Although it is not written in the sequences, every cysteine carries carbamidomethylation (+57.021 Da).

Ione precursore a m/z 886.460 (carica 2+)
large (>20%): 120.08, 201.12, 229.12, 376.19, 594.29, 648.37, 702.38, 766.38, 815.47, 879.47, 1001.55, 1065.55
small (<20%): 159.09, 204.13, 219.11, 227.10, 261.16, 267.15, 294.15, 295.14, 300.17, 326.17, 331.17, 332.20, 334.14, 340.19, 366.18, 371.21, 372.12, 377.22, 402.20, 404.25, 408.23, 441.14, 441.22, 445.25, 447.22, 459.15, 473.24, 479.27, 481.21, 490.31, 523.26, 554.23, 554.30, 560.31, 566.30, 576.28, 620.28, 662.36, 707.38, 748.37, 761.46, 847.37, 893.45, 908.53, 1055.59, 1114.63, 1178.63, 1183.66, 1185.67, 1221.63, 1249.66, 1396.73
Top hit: DLFFALWIPDLFM[Oxidation]K
Confidence: 99%
Next best: none
Molecular formula: C89H126N16O20S | Intensity explained: 79% | Bond coverage: 10 of 13 | From protein: Ribonucleoside-diphosphate reductase large subunit (RRM1, P23921) | Position in protein: 327-340 | Residues the ladder does not order: D1-L2, P9-D10, M13-K14
Identified fragments:
294.15: y2 +M[Oxidation]K
441.22: y3 +F
554.30: y4 +L
766.38: y6 +PD
879.47: y7 +I
1065.55: y8 +W
1178.63: y9 +L
1249.66: y10 +A
1396.73: y11 +F
229.12: b2 +DL
376.19: b3 +F
523.26: b4 +F
594.29: b5 +A
707.38: b6 +L
893.45: b7 +W
377.22: y3-CH4SO
490.31: y4-CH4SO
702.38: y6-CH4SO
748.37: y6-H2O
815.47: y7-CH4SO
1001.55: y8-CH4SO
1114.63: y9-CH4SO
1185.67: y10-CH4SO
576.28: b5-H2O
201.12: a2
566.30: a5
219.11: int FA
261.16: int LF
267.15: int FF-CO
295.14: int FF
300.17: int LW
326.17: int IPD
332.20: int FAL
366.18: int FFA
371.21: int ALW
408.23: int LFF
473.24: int PDLF
479.27: int LFFA
620.28: int PDLFM[Oxidation]
120.08: imm F
159.09: imm W

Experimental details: Sampled organism(s): Homo sapiens. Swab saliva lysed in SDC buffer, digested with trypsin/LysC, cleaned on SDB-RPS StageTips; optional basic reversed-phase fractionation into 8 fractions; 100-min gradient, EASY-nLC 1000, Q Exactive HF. The sample: material: saliva; clinical group: healthy; fraction: 1. enzyme=trypsin. Fragmentation mode: HCD.